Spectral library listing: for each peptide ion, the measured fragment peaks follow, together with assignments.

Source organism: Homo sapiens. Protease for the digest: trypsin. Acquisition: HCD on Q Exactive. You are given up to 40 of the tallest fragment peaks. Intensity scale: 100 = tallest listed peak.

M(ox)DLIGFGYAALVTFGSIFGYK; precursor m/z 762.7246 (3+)
```
110.072 <14.4>
120.081 <71.8> "imm. F"
129.103 <25.9> "y1-H2O+"
130.087 <18.7> "y1-NH3+"
131.082 <18.5>
136.076 <100.0> "imm. Y"
147.113 <29.8> "y1+"
159.092 <10.2>
173.129 <12.4> "int(VT-CO)"
185.165 <15.6>
193.098 <15.2>
201.124 <15.9> "int(VT)"
205.098 <11.7> "int(GF)"
221.129 <27.5>
249.124 <10.1> "y4-NH3++"
263.070 <54.8> "b2+"
292.129 <10.4> "int(GYA)"
302.407 <10.3>
310.177 <18.2> "y2+"
312.156 <11.0> "b3-CH4SO+"
348.159 <12.7> "a3+"
367.199 <47.0> "y3+"
376.154 <82.4> "b3+"
457.211 <20.4>
489.238 <15.9> "b4+"
492.730 <35.5>
514.268 <68.7> "y4+"
627.354 <12.2> "y5+"
693.329 <11.2> "b6+"
714.385 <21.2> "y6+"
738.387 <19.1>
750.350 <23.6> "b7+"
771.405 <75.2> "y7+"
913.414 <21.7> "b8+"
918.474 <47.4> "y8+"
984.449 <15.6> "b9+"
1019.523 <69.9> "y9+"
1037.479 <10.7> "b10-H2O+"
1055.490 <26.3> "b10+"
1118.590 <29.6> "y10+"
```
Match probability: 99%

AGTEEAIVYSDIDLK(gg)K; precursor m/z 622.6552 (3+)
```
101.072 <6.8> "a2+"
110.072 <10.5>
120.081 <18.9>
129.066 <6.8> "b2+"
129.103 <9.6> "y1-H2O+"
130.087 <7.1> "y1-NH3+"
133.086 <10.2>
136.076 <100.0> "imm. Y"
147.113 <10.0> "y1+"
155.071 <7.2>
173.129 <6.0>
175.119 <7.5>
185.165 <6.4>
187.145 <7.3>
201.088 <6.2> "int(EA)"
201.124 <13.2> "int(DI-CO)"
213.087 <7.1> "int(TE-H2O)"
223.108 <5.6>
225.099 <9.6>
229.119 <8.4> "int(DI)"
231.098 <6.1> "int(TE)"
235.145 <6.9>
244.166 <6.3>
271.141 <5.9>
341.146 <6.5> "b4-H2O+"
389.251 <24.0> "y2+"
431.178 <7.6> "int(TEEA)"
470.189 <9.5> "b5-H2O+"
471.258 <10.4> "int(DLK(gg))"
502.336 <16.8> "y3+"
541.228 <13.2> "b6-H2O+"
559.237 <8.7> "b6+"
617.364 <25.6> "y4+"
654.311 <15.5> "b7-H2O+"
672.319 <6.4> "b7+"
730.448 <12.3> "y5+"
753.380 <12.3> "b8-H2O+"
845.475 <10.5> "y6+"
932.509 <19.4> "y7+"
1095.571 <10.7> "y8+"
```
Match probability: 99%